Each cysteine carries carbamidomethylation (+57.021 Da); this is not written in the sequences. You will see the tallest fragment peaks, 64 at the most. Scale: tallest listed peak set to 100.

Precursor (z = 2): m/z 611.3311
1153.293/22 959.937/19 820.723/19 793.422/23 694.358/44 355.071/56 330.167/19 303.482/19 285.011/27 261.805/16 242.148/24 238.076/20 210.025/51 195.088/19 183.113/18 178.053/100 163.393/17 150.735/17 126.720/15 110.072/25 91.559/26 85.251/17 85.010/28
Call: LSEVVGSGK(+8.01)DGR(+10.01) (80%)
Observed mass: 1220.648 Da
Annotated peaks: y7 (694.358); y2 (242.148); y8 (793.422); b3 (330.167); b2-H2O (183.113)

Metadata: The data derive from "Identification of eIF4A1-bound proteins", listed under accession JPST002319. The material is from Homo sapiens. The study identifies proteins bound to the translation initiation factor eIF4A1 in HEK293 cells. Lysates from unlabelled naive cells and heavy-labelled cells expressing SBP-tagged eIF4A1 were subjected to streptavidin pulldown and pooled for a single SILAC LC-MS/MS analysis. Experimental condition: strain: HEK293; material: cells; extract: streptavidin pulldown; silac mix: light naive cells vs heavy SBP-tagged eIF4A1-expressing cells. The sample was digested using trypsin. MS instrument: Q Exactive.